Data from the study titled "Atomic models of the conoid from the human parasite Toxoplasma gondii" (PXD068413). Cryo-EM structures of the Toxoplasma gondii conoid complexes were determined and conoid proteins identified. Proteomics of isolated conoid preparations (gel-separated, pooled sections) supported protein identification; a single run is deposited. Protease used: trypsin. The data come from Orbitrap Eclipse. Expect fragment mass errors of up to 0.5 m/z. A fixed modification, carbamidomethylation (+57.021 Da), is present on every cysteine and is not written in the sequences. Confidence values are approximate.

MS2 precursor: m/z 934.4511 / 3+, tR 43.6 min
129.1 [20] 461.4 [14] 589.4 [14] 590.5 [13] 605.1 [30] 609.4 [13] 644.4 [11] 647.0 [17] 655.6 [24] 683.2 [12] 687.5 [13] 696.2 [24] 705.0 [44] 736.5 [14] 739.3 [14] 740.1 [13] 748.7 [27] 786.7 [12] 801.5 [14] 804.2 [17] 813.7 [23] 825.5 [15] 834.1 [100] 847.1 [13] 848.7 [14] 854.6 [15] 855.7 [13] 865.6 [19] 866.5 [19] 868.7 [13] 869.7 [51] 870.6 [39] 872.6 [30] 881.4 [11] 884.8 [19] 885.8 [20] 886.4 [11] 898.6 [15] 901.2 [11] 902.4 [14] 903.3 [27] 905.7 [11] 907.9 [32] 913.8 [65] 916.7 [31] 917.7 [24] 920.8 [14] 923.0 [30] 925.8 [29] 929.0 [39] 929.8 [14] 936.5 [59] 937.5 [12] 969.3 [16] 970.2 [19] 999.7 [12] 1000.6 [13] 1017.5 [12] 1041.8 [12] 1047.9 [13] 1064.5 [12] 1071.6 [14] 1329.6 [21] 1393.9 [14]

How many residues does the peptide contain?
24 residues in total.

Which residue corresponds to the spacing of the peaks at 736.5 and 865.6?
Observed 129.1, residue mass 129.0, matched to glutamate (E).

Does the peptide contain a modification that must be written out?
Yes, oxidation on M19.

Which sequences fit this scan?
{"KEEEKGQLEHTVSELQAEM(+15.99)QSAQR": 0.99}

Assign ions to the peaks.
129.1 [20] [?] 461.4 [14] [y4] 589.4 [14] [y5 or y10 2+] 590.5 [13] [?] 605.1 [30] [b10 2+] 609.4 [13] [?] 644.4 [11] [b5] 647.0 [17] [?] 655.6 [24] [b11 2+] 683.2 [12] [?] 687.5 [13] [?] 696.2 [24] [?] 705.0 [44] [b12 2+] 736.5 [14] [y6] 739.3 [14] [?] 740.1 [13] [?] 748.7 [27] [b13 2+] 786.7 [12] [?] 801.5 [14] [?] 804.2 [17] [?] 813.7 [23] [?] 825.5 [15] [?] 834.1 [100] [b22 3+] 847.1 [13] [?] 848.7 [14] [?] 854.6 [15] [?] 855.7 [13] [?] 865.6 [19] [y7] 866.5 [19] [?] 868.7 [13] [?] 869.7 [51] [b15 2+] 870.6 [39] [?] 872.6 [30] [?] 881.4 [11] [?] 884.8 [19] [?] 885.8 [20] [?] 886.4 [11] [?] 898.6 [15] [?] 901.2 [11] [?] 902.4 [14] [?] 903.3 [27] [?] 905.7 [11] [?] 907.9 [32] [?] 913.8 [65] [?] 916.7 [31] [?] 917.7 [24] [?] 920.8 [14] [?] 923.0 [30] [?] 925.8 [29] [?] 929.0 [39] [?] 929.8 [14] [?] 936.5 [59] [y8] 937.5 [12] [y8 13C] 969.3 [16] [b17 2+] 970.2 [19] [?] 999.7 [12] [?] 1000.6 [13] [?] 1017.5 [12] [?] 1041.8 [12] [?] 1047.9 [13] [?] 1064.5 [12] [y9] 1071.6 [14] [b9] 1329.6 [21] [?] 1393.9 [14] [?]